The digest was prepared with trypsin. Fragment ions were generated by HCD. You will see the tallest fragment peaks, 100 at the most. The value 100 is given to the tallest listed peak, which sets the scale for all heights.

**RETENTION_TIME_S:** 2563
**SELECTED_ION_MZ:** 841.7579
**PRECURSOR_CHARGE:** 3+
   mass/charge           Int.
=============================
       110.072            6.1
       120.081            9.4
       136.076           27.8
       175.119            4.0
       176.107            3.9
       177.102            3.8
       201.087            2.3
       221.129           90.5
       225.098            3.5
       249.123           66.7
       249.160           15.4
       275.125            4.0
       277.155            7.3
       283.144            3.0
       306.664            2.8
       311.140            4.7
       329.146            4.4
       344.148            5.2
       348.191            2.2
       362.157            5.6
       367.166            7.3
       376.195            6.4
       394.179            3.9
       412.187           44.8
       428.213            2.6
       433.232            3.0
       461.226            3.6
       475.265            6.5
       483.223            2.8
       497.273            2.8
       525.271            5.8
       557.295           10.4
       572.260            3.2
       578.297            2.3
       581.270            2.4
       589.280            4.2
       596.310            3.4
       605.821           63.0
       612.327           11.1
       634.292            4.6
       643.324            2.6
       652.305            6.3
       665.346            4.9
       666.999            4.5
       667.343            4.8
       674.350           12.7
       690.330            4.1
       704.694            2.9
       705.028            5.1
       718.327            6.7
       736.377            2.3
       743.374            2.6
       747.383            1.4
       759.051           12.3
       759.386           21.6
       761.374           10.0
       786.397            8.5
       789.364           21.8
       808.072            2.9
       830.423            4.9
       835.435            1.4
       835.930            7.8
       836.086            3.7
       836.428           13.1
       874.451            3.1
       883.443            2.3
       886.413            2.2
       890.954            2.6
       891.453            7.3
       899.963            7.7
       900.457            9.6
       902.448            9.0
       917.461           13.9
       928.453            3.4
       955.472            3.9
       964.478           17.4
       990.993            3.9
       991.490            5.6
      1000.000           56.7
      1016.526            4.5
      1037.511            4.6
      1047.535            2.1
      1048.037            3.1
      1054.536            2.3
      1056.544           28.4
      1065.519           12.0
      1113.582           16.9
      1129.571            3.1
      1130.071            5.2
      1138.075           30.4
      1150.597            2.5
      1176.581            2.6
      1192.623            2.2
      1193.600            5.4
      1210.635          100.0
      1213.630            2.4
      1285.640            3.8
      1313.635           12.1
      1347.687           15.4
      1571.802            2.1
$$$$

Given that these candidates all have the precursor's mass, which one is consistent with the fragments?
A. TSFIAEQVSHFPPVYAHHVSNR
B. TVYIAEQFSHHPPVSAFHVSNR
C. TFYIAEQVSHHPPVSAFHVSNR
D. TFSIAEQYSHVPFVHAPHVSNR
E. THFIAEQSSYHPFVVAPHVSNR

Which one? C, TFYIAEQVSHHPPVSAFHVSNR. The matched b and y ions number 5 for A, 19 for B, 28 for C, 9 for D and 5 for E.

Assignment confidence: firm
Annotation: 175.119 = y1+, 376.195 = y3+, 475.265 = y4+, 612.327 = y5+, 306.664 = y5++, 759.386 = y6+, 830.423 = y7+, 917.461 = y8+, 1016.526 = y9+, 1113.582 = y10+, 557.295 = y10++, 1210.635 = y11+, 605.821 = y11++, 1347.687 = y12+, 674.350 = y12++, 786.397 = y14++, 835.930 = y15++, 899.963 = y16++, 964.478 = y17++, 1000.000 = y18++, 1056.544 = y19++, 704.694 = y19+++, 1138.075 = y20++, 759.051 = y20+++, 808.072 = y21+++, 249.123 = b2+, 412.187 = b3+, 525.271 = b4+, 596.310 = b5+, 1176.581 = b10+, 1313.635 = b11+, 1192.623 = y11-H2O+, 1193.600 = y11-NH3+, 665.346 = y12-H2O++, 890.954 = y16-H2O++, 891.453 = y16-NH3++, 955.472 = y17-H2O++, 990.993 = y18-H2O++, 991.490 = y18-NH3++, 1047.535 = y19-H2O++, 1048.037 = y19-NH3++, 1129.571 = y20-NH3++, 394.179 = b3-H2O+, 578.297 = b5-H2O+, 221.129 = a2+, 497.273 = a4+, 1285.640 = a11+, 836.086 = parent-NH3+++, 201.087 = int. AE, 225.098 = int. SH, 249.160 = int. YI-CO, 275.125 = int. HH, 277.155 = int. YI, 283.144 = int. FY-CO, 311.140 = int. FY, 329.146 = int. AEQ, 344.148 = int. SHH-H2O, 348.191 = int. YIA, 362.157 = int. SHH, 428.213 = int. AEQV, 461.226 = int. VSHH, 110.072 = imm. H, 120.081 = imm. F, 136.076 = imm. Y, 705.028 = y19+++ 13C, 836.428 = y15++ 13C, 900.457 = y16++ 13C, 1130.071 = y20-NH3++ 13C